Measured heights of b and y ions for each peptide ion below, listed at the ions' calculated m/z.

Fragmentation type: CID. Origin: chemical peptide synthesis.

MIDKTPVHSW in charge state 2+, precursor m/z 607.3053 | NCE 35
[205.10, 135] y1; [245.13, 77] b2; [292.13, 135] y2; [360.16, 77] b3; [429.19, 154] y3; [461.74, 135] b8²⁺; [485.24, 269] y8²⁺; [488.25, 154] b4;
[505.26, 999] b9²⁺; [528.26, 58] y4; [541.79, 96] y9²⁺; [589.30, 922] b5; [625.31, 230] y5; [726.36, 154] y6; [785.42, 135] b7; [854.45, 77] y7;
[922.48, 192] b8; [969.48, 230] y8; [1009.51, 173] b9

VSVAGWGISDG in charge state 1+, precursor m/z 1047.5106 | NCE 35
[414.23, 40] b5; [448.20, 30] y5; [600.31, 90] b6; [634.28, 130] y6; [657.34, 50] b7; [691.30, 230] y7; [762.34, 250] y8; [770.42, 210] b8;
[857.45, 120] b9; [861.41, 140] y9; [948.44, 20] y10; [972.48, 999] b10

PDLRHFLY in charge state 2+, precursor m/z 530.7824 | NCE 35
[182.08, 90] y1; [213.09, 40] b2; [295.17, 70] y2; [368.20, 10] y5²⁺; [383.70, 260] b6²⁺; [424.74, 250] y6²⁺; [440.25, 999] b7²⁺; [442.23, 40] y3;
[482.27, 50] b4; [579.29, 10] y4; [619.33, 80] b5; [735.39, 30] y5; [766.40, 140] b6; [848.48, 60] y6; [879.48, 70] b7; [963.50, 20] y7

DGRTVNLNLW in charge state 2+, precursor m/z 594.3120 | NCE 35
[205.10, 300] y1; [318.18, 180] y2; [329.16, 30] b3; [430.20, 20] b4; [432.22, 100] y3; [435.73, 150] b8²⁺; [492.27, 879] b9²⁺; [529.27, 150] b5;
[536.80, 20] y9²⁺; [545.31, 80] y4; [643.32, 120] b6; [659.35, 70] y5; [756.40, 330] b7; [758.42, 20] y6; [859.47, 20] y7; [870.44, 360] b8;
[983.53, 999] b9

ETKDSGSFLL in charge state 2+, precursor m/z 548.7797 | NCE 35
[231.10, 10] b2; [245.19, 200] y2; [359.19, 50] b3; [392.25, 90] y3; [426.69, 70] b8²⁺; [433.73, 20] y8²⁺; [474.22, 999] b4; [479.29, 40] y4;
[483.23, 519] b9²⁺; [484.26, 100] y9²⁺; [536.31, 110] y5; [561.25, 20] b5; [618.27, 10] b6; [623.34, 30] y6; [705.30, 30] b7; [738.37, 30] y7;
[852.37, 190] b8; [866.46, 60] y8; [965.46, 100] b9

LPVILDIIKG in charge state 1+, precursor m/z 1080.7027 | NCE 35
[310.21, 30] b3; [423.30, 190] b4; [536.38, 90] b5; [545.33, 60] y5; [651.41, 599] b6; [658.41, 30] y6; [764.49, 999] b7; [771.50, 40] y7;
[870.57, 30] y8; [877.58, 519] b8; [967.62, 60] y9; [1005.67, 170] b9

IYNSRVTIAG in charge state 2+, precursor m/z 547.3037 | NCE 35
[260.16, 50] y3; [277.15, 50] b2; [361.21, 40] y4; [367.20, 20] b6²⁺; [391.20, 30] b3; [409.23, 40] y8²⁺; [417.73, 60] b7²⁺; [460.28, 230] y5;
[474.27, 260] b8²⁺; [478.23, 40] b4; [490.76, 80] y9²⁺; [509.79, 999] b9²⁺; [616.38, 20] y6; [634.33, 70] b5; [703.41, 70] y7; [733.40, 120] b6;
[817.45, 250] y8; [834.45, 200] b7; [947.53, 350] b8; [980.52, 30] y9

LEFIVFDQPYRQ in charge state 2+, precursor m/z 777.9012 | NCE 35
[243.13, 60] b2; [303.18, 110] y2; [390.20, 200] b3; [466.24, 40] y3; [503.29, 190] b4; [526.76, 40] y8²⁺; [563.29, 999] y4; [583.30, 30] y9²⁺;
[602.35, 320] b5; [656.84, 180] y10²⁺; [691.35, 410] y5; [704.87, 390] b11²⁺; [721.36, 160] y11²⁺; [749.42, 400] b6; [806.38, 410] y6; [864.45, 210] b7;
[953.45, 989] y7; [992.51, 579] b8; [1052.52, 599] y8; [1089.56, 30] b9; [1165.60, 110] y9; [1252.62, 140] b10; [1312.67, 90] y10; [1408.73, 210] b11

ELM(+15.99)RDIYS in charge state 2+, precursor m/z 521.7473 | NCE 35
[243.13, 20] b2; [269.11, 387] y2; [382.20, 20] y3; [387.69, 61] b6²⁺; [390.17, 82] b3; [457.23, 41] y7²⁺; [469.23, 999] b7²⁺; [497.22, 41] y4;
[546.27, 10] b4; [653.33, 41] y5; [661.30, 20] b5; [774.38, 387] b6; [800.36, 51] y6; [937.44, 51] b7

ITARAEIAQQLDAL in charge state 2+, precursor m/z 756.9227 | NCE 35
[318.17, 20] y3; [413.74, 20] b8²⁺; [431.25, 50] y4; [442.28, 50] b4; [477.77, 20] b9²⁺; [513.31, 40] b5; [541.80, 190] b10²⁺; [559.31, 150] y5;
[598.34, 190] b11²⁺; [614.34, 20] y11²⁺; [642.36, 490] b6; [649.86, 30] y12²⁺; [655.86, 350] b12²⁺; [687.37, 150] y6; [691.38, 999] b13²⁺; [700.38, 50] y13²⁺;
[826.48, 290] b8; [871.49, 80] y8; [954.54, 340] b9; [1000.53, 10] y9; [1071.57, 20] y10; [1082.60, 220] b10; [1195.68, 130] b11; [1310.71, 30] b12

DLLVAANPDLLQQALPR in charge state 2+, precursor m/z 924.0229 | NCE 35
[272.17, 140] y2; [342.20, 40] b3; [385.26, 110] y3; [441.27, 50] b4; [456.29, 60] y4; [512.31, 70] b5; [583.34, 140] b6; [584.35, 120] y5;
[697.39, 150] b7; [703.89, 10] y13²⁺; [712.41, 150] y6; [753.43, 70] y14²⁺; [794.44, 30] b8; [809.97, 30] y15²⁺; [825.49, 100] y7; [866.51, 30] y16²⁺;
[909.47, 10] b9; [938.58, 40] y8; [1022.55, 50] b10; [1053.61, 30] y9; [1135.64, 100] b11; [1150.66, 999] y10; [1263.69, 70] b12; [1264.70, 340] y11;
[1335.74, 150] y12; [1391.75, 50] b13; [1406.78, 130] y13; [1462.79, 130] b14; [1505.84, 20] y14; [1575.87, 549] b15

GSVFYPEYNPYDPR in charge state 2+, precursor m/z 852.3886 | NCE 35
[272.17, 150] y2; [387.20, 20] y3; [391.20, 30] b4; [527.24, 20] y8²⁺; [554.26, 180] b5; [575.76, 40] y9²⁺; [647.31, 170] y5; [651.31, 20] b6;
[657.29, 80] y10²⁺; [730.83, 80] y11²⁺; [761.36, 110] y6; [780.36, 30] b7; [924.42, 30] y7; [943.42, 60] b8; [1053.46, 30] y8; [1057.46, 90] b9;
[1150.52, 999] y9; [1313.58, 100] y10; [1317.58, 40] b11; [1432.61, 240] b12; [1460.65, 10] y11

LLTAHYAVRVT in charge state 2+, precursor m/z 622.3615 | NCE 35
[227.18, 70] b2; [273.17, 10] y5²⁺; [328.22, 80] b3; [350.19, 20] b6²⁺; [375.24, 240] y3; [399.26, 30] b4; [423.24, 609] y7²⁺; [458.75, 200] y8²⁺;
[474.30, 190] y4; [509.28, 749] y9²⁺; [513.30, 819] b9²⁺; [536.32, 280] b5; [545.34, 599] y5; [562.83, 779] b10²⁺; [565.82, 280] y10²⁺; [699.38, 260] b6;
[708.40, 999] y6; [770.42, 120] b7; [845.46, 699] y7; [869.49, 190] b8; [916.50, 210] y8; [1017.55, 360] y9; [1025.59, 10] b9

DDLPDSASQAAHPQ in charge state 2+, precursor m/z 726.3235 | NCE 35
[244.13, 50] y2; [344.15, 40] b3; [381.19, 140] y3; [452.23, 50] y4; [523.26, 110] y5; [554.75, 999] y11²⁺; [556.22, 10] b5; [611.30, 120] y12²⁺;
[643.26, 30] b6; [651.32, 50] y6; [653.29, 20] b13²⁺; [714.29, 80] b7; [738.35, 170] y7; [801.33, 30] b8; [809.39, 70] y8; [896.42, 50] y9;
[929.38, 50] b9; [1000.42, 40] b10; [1011.45, 30] y10; [1071.46, 220] b11; [1108.50, 170] y11; [1208.52, 60] b12